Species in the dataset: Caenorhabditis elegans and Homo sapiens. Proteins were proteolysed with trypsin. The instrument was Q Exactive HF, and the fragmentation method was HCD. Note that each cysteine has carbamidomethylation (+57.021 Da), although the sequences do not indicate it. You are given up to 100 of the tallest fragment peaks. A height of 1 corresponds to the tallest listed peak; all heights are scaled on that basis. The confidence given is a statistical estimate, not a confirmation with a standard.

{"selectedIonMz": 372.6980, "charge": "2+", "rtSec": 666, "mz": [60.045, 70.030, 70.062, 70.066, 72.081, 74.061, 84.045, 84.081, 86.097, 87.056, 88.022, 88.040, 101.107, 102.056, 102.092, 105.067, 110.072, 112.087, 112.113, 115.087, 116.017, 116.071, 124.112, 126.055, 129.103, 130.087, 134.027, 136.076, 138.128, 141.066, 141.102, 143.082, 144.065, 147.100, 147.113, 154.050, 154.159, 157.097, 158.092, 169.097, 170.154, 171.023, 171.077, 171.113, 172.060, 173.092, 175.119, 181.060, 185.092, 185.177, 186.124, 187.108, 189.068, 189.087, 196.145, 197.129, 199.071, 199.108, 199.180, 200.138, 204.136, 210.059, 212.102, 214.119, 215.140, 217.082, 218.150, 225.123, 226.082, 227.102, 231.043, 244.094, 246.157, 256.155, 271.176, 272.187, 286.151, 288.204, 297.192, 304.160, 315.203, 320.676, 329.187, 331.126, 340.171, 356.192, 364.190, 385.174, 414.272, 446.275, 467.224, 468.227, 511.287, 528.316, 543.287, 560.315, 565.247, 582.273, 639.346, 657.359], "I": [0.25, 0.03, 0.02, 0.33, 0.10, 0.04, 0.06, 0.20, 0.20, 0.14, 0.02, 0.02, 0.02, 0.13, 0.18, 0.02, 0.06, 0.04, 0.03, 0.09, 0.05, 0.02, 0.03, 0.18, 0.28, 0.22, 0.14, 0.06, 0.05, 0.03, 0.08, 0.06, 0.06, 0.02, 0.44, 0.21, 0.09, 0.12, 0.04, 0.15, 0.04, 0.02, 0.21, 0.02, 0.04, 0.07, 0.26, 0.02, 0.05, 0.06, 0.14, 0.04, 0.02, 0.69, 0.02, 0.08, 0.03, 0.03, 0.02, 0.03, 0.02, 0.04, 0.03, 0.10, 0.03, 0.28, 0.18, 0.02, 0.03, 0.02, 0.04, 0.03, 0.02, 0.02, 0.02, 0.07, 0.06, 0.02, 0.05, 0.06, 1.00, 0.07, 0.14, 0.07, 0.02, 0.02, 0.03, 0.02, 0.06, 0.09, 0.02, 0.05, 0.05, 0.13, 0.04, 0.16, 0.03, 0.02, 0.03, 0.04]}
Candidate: SENVPAK
Match probability: 0.99
Also possible: none found
PTMs: none
Theoretical neutral mass: 743.3814 Da
Error: +0.1 ppm
Intensity explained: 58%
Bond coverage: 6 of 6
Residues whose order the peaks leave open: none
Interpreted peaks:
147.113 → y1
218.150 → y2
315.203 → y3
414.272 → y4
528.316 → y5
657.359 → y6
217.082 → b2
331.126 → b3
129.103 → y1-H2O
130.087 → y1-NH3
200.138 → y2-H2O
297.192 → y3-H2O
511.287 → y5-NH3
639.346 → y6-H2O
199.071 → b2-H2O
60.045 → a1
189.087 → a2
364.190 → prec-NH3++
141.102 → int(PA-CO)
169.097 → int(PA)
186.124 → int(NV-CO)
197.129 → int(VP)
214.119 → int(NV)
226.082 → int(EN-H2O)
244.094 → int(EN)
70.066 → imm(P)
72.081 → imm(V)
84.045 → imm(E-H2O)
84.081 → imm(K-NH3)
87.056 → imm(N)
101.107 → imm(K)
102.056 → imm(E)